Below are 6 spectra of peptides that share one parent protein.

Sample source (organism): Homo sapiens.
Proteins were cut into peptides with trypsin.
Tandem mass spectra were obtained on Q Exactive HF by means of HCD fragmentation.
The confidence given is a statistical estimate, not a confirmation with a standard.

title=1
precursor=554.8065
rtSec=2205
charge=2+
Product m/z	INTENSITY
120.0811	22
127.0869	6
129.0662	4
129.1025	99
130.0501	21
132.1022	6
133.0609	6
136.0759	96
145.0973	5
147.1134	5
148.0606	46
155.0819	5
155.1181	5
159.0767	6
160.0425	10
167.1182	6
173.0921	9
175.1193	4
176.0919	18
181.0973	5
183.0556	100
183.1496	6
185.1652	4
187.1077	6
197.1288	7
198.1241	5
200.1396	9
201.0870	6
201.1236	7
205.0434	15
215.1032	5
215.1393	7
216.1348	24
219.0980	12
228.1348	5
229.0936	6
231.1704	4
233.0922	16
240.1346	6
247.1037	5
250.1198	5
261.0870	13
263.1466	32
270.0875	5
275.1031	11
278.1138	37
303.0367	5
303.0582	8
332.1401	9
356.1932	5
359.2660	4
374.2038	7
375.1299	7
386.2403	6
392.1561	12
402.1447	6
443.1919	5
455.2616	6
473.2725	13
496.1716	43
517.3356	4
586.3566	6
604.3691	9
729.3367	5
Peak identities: 132.1022 is y(1), 136.0759 is immonium Y, 231.1704 is y(2), 250.1198 is a(2), 261.0870 is b(2)-NH3, 278.1138 is b(2), 359.2660 is y(3), 374.2038 is int SASK, 375.1299 is b(3)-NH3, 386.2403 is int ASKV, 392.1561 is b(3), 473.2725 is y(9)++, 517.3356 is y(5), 586.3566 is y(6)-H2O, 604.3691 is y(6)
Leading candidate: YNNLSASKVL 0.99

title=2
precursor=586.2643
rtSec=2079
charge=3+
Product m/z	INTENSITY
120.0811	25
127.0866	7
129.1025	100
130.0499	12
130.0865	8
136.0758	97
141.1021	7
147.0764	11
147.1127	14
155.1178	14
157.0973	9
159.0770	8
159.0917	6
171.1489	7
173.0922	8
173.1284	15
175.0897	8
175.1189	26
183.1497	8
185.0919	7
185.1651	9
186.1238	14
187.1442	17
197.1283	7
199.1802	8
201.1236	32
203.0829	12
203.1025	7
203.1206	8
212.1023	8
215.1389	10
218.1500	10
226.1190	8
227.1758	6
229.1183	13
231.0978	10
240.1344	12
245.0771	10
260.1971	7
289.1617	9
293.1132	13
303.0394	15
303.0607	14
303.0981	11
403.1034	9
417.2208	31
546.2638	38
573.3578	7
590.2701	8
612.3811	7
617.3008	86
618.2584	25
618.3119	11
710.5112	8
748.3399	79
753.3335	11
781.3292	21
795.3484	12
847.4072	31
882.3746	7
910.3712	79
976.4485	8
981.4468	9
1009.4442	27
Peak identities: 136.0758 is immonium Y, 175.0897 is int MA-CO, 175.1189 is y(1), 201.1236 is int EV-CO, 203.0829 is int MA, 229.1183 is int EV, 289.1617 is y(2), 293.1132 is int YE, 417.2208 is y(3), 546.2638 is y(4), 617.3008 is y(5), 748.3399 is y(6), 753.3335 is a(6), 781.3292 is b(6), 847.4072 is y(7), 882.3746 is a(7), 910.3712 is b(7), 976.4485 is y(8), 981.4468 is a(8), 1009.4442 is b(8)
Leading candidate: DMRSQYEVMAEQNR 0.99

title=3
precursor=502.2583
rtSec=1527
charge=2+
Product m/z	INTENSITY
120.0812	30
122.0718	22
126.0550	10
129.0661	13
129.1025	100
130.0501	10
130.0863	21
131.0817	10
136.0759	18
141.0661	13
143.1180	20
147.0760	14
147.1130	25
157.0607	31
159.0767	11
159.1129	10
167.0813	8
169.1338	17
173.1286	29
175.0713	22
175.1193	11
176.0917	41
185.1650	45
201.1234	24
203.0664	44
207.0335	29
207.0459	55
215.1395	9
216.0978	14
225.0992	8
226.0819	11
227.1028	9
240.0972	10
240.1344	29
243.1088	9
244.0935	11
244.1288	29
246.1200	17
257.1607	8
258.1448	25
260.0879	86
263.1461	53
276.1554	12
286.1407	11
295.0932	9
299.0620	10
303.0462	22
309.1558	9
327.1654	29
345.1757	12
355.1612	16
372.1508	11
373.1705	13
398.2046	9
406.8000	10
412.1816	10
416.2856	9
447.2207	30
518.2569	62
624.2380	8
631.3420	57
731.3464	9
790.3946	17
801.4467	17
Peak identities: 129.1025 is y(1)-H2O, 130.0863 is y(1)-NH3, 147.1130 is y(1), 175.0713 is a(2), 203.0664 is b(2), 243.1088 is int AGN, 258.1448 is y(2)-H2O, 260.0879 is b(3), 276.1554 is y(2), 286.1407 is int DGL, 345.1757 is a(4), 355.1612 is b(4)-H2O, 372.1508 is int AGNE, 373.1705 is b(4), 447.2207 is y(4), 518.2569 is y(5), 631.3420 is y(6), 801.4467 is y(8)
Leading candidate: SDGLLAGNEK 0.99

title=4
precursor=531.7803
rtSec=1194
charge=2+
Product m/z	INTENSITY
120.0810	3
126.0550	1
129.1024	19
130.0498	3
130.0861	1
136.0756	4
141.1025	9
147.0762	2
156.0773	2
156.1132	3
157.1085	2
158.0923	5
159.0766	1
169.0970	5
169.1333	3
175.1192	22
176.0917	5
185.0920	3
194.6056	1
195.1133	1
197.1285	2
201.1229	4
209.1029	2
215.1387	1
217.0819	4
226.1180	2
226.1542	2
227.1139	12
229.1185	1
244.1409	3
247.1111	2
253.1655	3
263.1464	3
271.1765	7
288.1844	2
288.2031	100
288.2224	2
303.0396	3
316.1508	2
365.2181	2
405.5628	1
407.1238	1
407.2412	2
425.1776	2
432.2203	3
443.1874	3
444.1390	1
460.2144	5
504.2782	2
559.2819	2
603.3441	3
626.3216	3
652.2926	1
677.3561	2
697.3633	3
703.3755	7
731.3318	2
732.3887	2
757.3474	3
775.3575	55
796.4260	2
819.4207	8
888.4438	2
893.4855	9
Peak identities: 157.1085 is y(1)-H2O, 158.0923 is y(1)-NH3, 175.1192 is y(1), 201.1229 is int VT, 217.0819 is int SE, 227.1139 is b(2)-NH3, 229.1185 is int EV, 244.1409 is b(2), 271.1765 is y(2)-NH3, 288.2031 is y(2), 316.1508 is int SEV, 432.2203 is a(4), 443.1874 is b(4)-NH3, 460.2144 is b(4), 504.2782 is y(4), 559.2819 is b(5), 603.3441 is y(5), 732.3887 is y(6), 757.3474 is b(7)-H2O, 775.3575 is b(7), 819.4207 is y(7), 888.4438 is b(8)
Leading candidate: SRSEVTDLR 0.99

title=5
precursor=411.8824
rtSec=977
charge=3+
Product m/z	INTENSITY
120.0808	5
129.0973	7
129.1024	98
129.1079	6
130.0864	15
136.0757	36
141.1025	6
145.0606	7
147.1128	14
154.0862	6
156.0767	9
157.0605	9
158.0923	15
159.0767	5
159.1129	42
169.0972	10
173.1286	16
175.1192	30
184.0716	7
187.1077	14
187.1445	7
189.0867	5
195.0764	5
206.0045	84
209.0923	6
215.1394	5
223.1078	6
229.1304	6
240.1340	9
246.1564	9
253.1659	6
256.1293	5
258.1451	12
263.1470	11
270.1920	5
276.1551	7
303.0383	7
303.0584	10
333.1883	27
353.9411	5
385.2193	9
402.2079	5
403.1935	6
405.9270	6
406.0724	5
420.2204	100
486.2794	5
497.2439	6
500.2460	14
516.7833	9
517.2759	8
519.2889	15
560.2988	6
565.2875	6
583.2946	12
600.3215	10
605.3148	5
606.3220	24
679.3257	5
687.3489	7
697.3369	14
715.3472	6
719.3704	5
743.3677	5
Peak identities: 158.0923 is y(1)-NH3, 175.1192 is y(1), 184.0716 is b(3)-H2O, 229.1304 is y(2)-NH3, 246.1564 is y(2), 333.1883 is y(3), 402.2079 is y(4)-H2O, 403.1935 is y(4)-NH3, 420.2204 is y(4), 516.7833 is y(11)++, 519.2889 is y(5), 560.2988 is y(12)++, 606.3220 is y(6), 687.3489 is a(9), 697.3369 is b(9)-H2O, 715.3472 is b(9)
Leading candidate: GGSGGRGVSVSSAR 0.99

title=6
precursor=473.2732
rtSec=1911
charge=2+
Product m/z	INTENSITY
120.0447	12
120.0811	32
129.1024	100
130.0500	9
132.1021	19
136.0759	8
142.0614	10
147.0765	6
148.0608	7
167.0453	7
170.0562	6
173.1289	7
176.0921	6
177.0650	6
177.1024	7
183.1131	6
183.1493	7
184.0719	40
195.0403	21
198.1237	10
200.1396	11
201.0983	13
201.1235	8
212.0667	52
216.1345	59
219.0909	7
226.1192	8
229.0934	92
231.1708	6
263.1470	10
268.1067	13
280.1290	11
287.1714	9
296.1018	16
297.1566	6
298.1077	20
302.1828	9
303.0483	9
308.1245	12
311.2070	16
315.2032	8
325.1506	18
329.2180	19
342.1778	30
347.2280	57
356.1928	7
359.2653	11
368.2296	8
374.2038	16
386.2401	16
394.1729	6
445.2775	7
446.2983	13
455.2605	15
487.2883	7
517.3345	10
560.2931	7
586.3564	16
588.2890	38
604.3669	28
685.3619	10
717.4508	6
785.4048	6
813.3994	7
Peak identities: 132.1021 is y(1), 201.0983 is a(2), 212.0667 is b(2)-NH3, 229.0934 is b(2), 231.1708 is y(2), 287.1714 is int ASK, 315.2032 is int SKV, 325.1506 is b(3)-NH3, 342.1778 is b(3), 359.2653 is y(3), 374.2038 is int SASK, 386.2401 is int ASKV, 446.2983 is y(4), 517.3345 is y(5), 586.3564 is y(6)-H2O, 604.3669 is y(6), 717.4508 is y(7)
Leading candidate: NNLSASKVL 0.99

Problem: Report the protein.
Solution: Keratin, type I cytoskeletal 19 (KRT19, P08727).

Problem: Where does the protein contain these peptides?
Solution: GGSGGRGVSVSSAR (38-51), SDGLLAGNEK (72-81), DMRSQYEVMAEQNR (251-264), SRSEVTDLR (292-300), YNNLSASKVL (391-400), NNLSASKVL (392-400).

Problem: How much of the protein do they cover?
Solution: 14%, that is 57 of 400 residues.